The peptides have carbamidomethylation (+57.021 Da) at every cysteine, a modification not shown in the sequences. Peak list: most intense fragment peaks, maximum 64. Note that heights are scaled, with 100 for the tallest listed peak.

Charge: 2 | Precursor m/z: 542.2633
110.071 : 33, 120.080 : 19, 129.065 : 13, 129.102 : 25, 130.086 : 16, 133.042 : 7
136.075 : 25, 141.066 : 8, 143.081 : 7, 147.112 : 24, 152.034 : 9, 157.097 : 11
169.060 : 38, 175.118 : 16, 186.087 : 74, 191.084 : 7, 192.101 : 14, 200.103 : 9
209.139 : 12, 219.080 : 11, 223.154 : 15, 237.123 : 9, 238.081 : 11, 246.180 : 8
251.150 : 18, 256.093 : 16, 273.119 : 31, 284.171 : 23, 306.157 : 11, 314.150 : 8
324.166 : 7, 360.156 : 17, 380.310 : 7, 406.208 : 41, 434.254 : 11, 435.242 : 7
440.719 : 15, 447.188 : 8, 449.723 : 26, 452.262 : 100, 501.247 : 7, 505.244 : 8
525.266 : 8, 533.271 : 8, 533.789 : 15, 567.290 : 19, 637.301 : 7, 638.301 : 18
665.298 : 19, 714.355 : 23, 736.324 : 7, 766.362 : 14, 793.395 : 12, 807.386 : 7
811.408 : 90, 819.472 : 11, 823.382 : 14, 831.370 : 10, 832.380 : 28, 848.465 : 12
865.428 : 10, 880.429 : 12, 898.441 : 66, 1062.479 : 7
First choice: GQSPFDPAHK
Probability correct: 0.99
Formula: C48H70N14O15; Error: -2.3 ppm; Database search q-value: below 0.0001; From protein: Semaphorin-4A (SEMA4A, Q9H3S1); Protein positions: 174-183; Protein's organism: Homo sapiens; Residues whose order the peaks leave open: G1-Q2, P7-A8
Fragment annotation:
mz,ion
110.071,imm(H)
120.080,imm(F)
129.102,y1-18
130.086,y1-17
147.112,y1
169.060,b2-17
186.087,b2
256.093,b3-17
273.119,b3
284.171,y2
306.157,PAH internal
360.156,PFD internal
406.208,y7(2+)
440.719,y8-18(2+)
447.188,SPFD internal
449.723,y8(2+)
452.262,y4
505.244,y9-17(2+)
567.290,y5
665.298,PFDPAH internal
714.355,y6
793.395,y7-18
811.408,y7
880.429,y8-18
898.441,y8

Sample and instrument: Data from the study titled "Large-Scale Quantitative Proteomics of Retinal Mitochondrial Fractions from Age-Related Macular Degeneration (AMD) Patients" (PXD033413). Biological source: Homo sapiens. Sample conditions: material: retinal pigment epithelium, organelle-enriched fraction; clinical group: no AMD (Minnesota Grading System stage 1). The peptides result from digestion with trypsin. Instrument: Orbitrap Fusion Lumos.